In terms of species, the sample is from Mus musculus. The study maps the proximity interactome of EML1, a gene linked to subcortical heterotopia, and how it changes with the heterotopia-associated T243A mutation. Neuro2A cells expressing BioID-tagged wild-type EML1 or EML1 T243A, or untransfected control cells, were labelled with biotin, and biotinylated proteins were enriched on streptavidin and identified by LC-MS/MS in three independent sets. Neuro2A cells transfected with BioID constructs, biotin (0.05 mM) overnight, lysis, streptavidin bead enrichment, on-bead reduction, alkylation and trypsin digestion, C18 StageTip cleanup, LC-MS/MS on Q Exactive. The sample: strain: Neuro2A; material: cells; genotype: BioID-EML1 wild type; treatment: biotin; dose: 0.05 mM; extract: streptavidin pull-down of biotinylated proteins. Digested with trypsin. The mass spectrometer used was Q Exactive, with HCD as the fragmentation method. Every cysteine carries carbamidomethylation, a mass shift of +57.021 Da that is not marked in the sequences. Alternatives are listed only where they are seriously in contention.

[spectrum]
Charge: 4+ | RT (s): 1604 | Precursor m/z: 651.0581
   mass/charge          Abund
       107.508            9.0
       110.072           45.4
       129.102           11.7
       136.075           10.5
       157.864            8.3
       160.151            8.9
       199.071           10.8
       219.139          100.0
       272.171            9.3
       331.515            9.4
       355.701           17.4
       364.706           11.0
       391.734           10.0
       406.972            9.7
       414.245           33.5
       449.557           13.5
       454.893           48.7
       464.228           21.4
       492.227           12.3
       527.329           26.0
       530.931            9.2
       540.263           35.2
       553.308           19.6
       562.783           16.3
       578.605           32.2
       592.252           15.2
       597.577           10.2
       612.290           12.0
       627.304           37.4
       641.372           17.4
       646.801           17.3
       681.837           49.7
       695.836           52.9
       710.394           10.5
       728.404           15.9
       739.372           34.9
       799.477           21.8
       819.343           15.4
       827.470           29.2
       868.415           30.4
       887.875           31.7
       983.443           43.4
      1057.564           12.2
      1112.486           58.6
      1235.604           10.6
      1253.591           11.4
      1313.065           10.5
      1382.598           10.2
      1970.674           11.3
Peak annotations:
- 553.308: y4
- 739.372: y6
- 868.415: y7
- 983.443: y8
- 492.227: y8^2+
- 1112.486: y9
- 819.343: y13^2+
- 887.875: y14^2+
- 592.252: y14^3+
- 414.245: b4
- 527.329: b5
- 641.372: b6
- 728.404: b7
- 364.706: b7^2+
- 827.470: b8
- 562.783: b10^2+
- 627.304: b11^2+
- 695.836: b12^2+
- 464.228: b12^3+
- 540.263: b14^3+
- 578.605: b15^3+
- 129.102: y1-H2O
- 710.394: b7-H2O
- 355.701: b7-H2O^2+
- 1235.604: b11-H2O
- 799.477: a8
- 646.801: precursor-NH3^4+
- 110.072: Imm-H
- 136.075: Imm-Y
Peptide: RVSALNSVHCEHVEDEGESRYK
Estimated probability: 99%
Other contenders: none close
Molecular formula: C107H169N35O39S | Error: -0.2 ppm | Matched intensity: 66% | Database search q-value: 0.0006 | Source protein: Acetyl-CoA carboxylase 1 (Acaca, Q5SWU9) | Position in protein: 1759-1780 | Observed mass: 2600.203 Da